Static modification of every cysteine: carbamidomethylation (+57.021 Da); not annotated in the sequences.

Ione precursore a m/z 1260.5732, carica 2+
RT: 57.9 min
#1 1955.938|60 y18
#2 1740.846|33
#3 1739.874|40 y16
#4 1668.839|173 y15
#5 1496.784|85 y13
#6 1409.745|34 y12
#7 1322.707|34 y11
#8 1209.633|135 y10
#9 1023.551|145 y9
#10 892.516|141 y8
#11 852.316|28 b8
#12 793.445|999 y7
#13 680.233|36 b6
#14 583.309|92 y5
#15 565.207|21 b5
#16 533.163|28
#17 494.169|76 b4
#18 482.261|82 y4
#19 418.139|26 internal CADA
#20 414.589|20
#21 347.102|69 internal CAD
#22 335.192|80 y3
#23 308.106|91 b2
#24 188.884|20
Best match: FCADADTAGDSSLWMVPLTFSTK [firm]
Modifications: only the fixed ones | Elemental formula: C111H166N26O37S2 | Monoisotopic mass: 2519.1349 Da | Error: -1.2 ppm | Share of listed intensity explained: 96% | Cleavages seen: 16 of 22 | Protein: Aminopeptidase (NEZAVI_LOCUS7688, A0A9P0MPH8) | Location: 567-589 | Protein's organism: Nezara viridula

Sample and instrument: Species sampled: Nezara viridula. Experimental condition: material: salivary glands; sex and stage: mature female; extract: soluble protein extract, trypsin digest. Digestion: trypsin. Acquisition instrument: Q Exactive Plus.